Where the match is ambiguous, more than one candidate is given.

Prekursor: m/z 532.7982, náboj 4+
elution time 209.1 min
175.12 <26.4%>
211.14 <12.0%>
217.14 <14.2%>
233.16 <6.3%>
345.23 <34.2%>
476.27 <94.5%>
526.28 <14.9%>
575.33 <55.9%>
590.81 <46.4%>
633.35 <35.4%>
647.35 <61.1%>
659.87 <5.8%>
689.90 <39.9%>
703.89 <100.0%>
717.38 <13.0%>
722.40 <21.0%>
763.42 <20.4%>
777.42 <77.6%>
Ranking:
1) LGGRPALRDDELLFVMLGR (prob. 90%)
Modified residues: none; Precursor mass error: +0.7 ppm; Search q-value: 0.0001; Stretches of unproven order: L1-D10, L17-G18
Matched peaks:
y1+	175.12
y3+	345.23
y4+	476.27
y5+	575.33
y6+	722.40
b10++	526.28
b11++	590.81
b12++	647.35
b13++	703.89
b14++	777.42

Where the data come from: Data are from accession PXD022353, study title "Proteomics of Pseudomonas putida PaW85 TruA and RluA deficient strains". Taxon: Pseudomonas putida KT2440. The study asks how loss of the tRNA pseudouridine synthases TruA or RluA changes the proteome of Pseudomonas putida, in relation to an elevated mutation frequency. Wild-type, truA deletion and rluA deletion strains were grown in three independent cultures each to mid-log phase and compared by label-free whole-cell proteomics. Sample details: strain: PaW85 (KT2440 isogenic); material: whole cells; genotype: rluA deletion; medium: M9 glucose + casamino acids; time: mid-log phase. Digested with trypsin. MS instrument: LTQ Orbitrap XL.